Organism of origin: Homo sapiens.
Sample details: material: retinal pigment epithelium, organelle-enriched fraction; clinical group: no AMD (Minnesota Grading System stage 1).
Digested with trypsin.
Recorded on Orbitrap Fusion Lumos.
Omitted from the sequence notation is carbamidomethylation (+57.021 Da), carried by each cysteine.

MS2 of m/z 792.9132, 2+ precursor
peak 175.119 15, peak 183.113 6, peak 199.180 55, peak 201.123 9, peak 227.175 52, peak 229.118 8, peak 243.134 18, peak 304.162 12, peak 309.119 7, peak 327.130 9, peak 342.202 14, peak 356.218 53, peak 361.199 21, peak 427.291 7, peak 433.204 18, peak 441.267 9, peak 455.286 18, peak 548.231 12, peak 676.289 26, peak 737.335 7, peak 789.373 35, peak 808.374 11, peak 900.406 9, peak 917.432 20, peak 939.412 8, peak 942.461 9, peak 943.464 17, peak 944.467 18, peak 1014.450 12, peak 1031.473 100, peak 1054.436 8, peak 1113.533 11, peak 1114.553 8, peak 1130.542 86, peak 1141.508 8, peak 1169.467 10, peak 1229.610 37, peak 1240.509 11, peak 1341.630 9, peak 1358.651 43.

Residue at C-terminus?
Arginine, written R.

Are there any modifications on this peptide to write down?
No.

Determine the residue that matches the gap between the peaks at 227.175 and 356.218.
The residue mass of glutamate (E) is 129.043, which matches the gap of 129.043.

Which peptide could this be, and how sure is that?
ILEVVNQIQDEER 0.99

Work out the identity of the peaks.
175.119 y1, 199.180 a2, 201.123 EV-CO internal, 227.175 b2, 229.118 EV internal, 243.134 LE internal, 304.162 y2, 342.202 LEV internal, 356.218 b3, 427.291 a4, 433.204 y3, 441.267 LEVV internal, 455.286 b4, 548.231 y4, 676.289 y5, 789.373 y6, 900.406 y7-NH3, 917.432 y7, 1014.450 y8-NH3, 1031.473 y8, 1130.542 y9, 1229.610 y10, 1341.630 y11-NH3, 1358.651 y11

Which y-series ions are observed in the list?
y1, y2, y3, y4, y5, y6, y7, y8, y9, y10 and y11.

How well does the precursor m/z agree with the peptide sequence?
The computed m/z is 792.9150; the error is therefore -2.3 ppm.

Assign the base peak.
m/z 1031.473, ion y8, the last 8 residues (NQIQDEER), charge 1+.